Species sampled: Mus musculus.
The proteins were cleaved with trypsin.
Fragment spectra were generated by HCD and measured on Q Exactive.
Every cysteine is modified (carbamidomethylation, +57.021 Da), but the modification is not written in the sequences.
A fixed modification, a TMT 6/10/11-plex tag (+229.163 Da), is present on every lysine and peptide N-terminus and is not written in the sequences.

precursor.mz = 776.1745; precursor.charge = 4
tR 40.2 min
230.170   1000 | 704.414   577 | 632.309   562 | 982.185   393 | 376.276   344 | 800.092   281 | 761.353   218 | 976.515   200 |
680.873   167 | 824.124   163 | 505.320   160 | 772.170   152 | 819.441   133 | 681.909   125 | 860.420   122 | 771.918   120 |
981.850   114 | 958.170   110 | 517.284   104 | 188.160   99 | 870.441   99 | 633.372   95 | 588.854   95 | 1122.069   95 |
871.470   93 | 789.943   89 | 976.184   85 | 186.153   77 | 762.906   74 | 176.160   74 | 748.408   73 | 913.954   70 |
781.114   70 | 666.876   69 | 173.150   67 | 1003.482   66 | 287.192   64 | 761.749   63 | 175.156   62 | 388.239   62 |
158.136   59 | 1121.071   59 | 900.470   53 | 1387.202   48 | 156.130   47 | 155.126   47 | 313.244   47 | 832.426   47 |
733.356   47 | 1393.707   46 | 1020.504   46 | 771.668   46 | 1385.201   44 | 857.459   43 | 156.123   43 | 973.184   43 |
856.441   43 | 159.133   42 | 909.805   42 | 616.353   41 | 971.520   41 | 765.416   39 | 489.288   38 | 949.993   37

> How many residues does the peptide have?
The peptide has 19 residues.

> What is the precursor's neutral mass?
3100.669 Da, found by subtracting 1.00728 from the m/z and multiplying the difference by 4.

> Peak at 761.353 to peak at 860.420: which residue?
That is a gap of 99.067, so it matches valine (V) (residue mass 99.068).

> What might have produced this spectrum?
  GTEDEVE[Methyl]KYSESVKDAQEK, 0.90

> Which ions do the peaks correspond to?
230.170 whole tag, 704.414 y4, 632.309 b4, 376.276 y1, 800.092 b15³⁺, 761.353 b5, 680.873 b8²⁺, 824.124 y15³⁺, 505.320 y2, 772.170 parent-NH3⁴⁺ M+1, 819.441 y5, 681.909 y8²⁺, 860.420 b6, 771.918 parent-NH3⁴⁺, 517.284 b3, 870.441 b11²⁺, 633.372 y3, 588.854 y6²⁺, 871.470 y11²⁺, 789.943 y10²⁺, 913.954 b12²⁺, 781.114 y14³⁺, 1003.482 b7, 287.192 b1, 761.749 b14³⁺, 388.239 b2, 832.426 a6, 733.356 a5, 771.668 parent-H2O⁴⁺, 616.353 y3-NH3, 489.288 a3

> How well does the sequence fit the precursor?
Using the theoretical m/z of 776.1720, one obtains an error of +3.3 ppm.

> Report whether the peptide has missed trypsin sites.
It contains 2, located after K8 and K14.